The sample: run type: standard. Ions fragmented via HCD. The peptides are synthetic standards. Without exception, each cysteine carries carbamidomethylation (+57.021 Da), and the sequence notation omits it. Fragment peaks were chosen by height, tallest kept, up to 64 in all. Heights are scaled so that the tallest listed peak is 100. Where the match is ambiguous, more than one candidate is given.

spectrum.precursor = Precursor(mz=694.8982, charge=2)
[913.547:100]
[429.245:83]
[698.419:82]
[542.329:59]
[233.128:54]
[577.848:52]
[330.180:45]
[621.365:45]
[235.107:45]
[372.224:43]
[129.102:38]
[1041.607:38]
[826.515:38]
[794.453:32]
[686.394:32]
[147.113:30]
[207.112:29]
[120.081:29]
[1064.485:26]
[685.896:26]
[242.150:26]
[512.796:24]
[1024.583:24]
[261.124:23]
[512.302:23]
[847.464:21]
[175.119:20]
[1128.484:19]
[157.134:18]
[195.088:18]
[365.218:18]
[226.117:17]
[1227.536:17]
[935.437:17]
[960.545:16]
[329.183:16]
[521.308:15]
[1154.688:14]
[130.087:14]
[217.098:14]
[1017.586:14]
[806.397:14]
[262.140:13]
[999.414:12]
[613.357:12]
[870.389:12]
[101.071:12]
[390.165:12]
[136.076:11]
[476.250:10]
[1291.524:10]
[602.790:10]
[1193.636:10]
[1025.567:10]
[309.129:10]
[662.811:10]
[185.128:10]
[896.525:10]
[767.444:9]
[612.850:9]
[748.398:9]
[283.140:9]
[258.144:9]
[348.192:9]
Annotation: 913.55 -> y9, 429.25 -> y4, 698.42 -> y7, 542.33 -> y5, 577.85 -> y11++, 330.18 -> b3-H2O, 621.37 -> y12++, 235.11 -> b2, 372.22 -> y3, 129.10 -> y1-H2O, 1041.61 -> y10, 826.52 -> y8, 686.39 -> prec-H2O++ M+1, 147.11 -> y1, 207.11 -> a2, 120.08 -> imm. F, 685.90 -> prec-H2O++, 242.15 -> int(LQ), 512.80 -> y10-NH3++, 1024.58 -> y10-NH3, 512.30 -> y10-H2O++, 847.46 -> b8, 226.12 -> int(PQ), 960.55 -> b9, 329.18 -> int(SLQ), 521.31 -> y10++, 1154.69 -> y11, 130.09 -> y1-NH3, 217.10 -> b2-H2O, 101.07 -> imm. Q, 476.25 -> b4, 896.53 -> y9-NH3, 748.40 -> b7, 283.14 -> int(GPQ), 258.14 -> y2-NH3, 348.19 -> b3
Potential peptides:
  FSLQSKGVLGPQK: 0.99
Mods: none
Molecular formula: C63H105N17O18
Monoisotopic mass: 1387.7823 Da
Error: -0.4 ppm
Share of listed intensity explained: 71%
Bonds covered: 11 of 12
Residues whose order the peaks leave open: P11-Q12